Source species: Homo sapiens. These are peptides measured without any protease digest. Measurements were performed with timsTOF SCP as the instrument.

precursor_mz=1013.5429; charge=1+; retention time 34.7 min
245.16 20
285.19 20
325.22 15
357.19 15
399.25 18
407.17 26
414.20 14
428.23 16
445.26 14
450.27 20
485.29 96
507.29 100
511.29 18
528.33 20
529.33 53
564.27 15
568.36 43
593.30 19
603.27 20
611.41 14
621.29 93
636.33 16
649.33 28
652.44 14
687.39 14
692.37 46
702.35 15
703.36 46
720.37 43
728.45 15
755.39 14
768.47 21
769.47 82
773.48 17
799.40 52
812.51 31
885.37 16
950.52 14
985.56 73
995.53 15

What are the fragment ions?
507.29: y5, 621.29: b6, 799.40: y7, 692.37: a7, 720.37: b7, 603.27: b6-H2O, 450.27: y4, 593.30: a6, 636.33: y6, 702.35: b7-H2O, 564.27: b5, 995.53: parent-H2O

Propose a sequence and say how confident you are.
TLYEGGVFK (99%)

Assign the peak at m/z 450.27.
Peak at m/z 450.27, assigned y4: the last 4 residues (GVFK), charge 1+.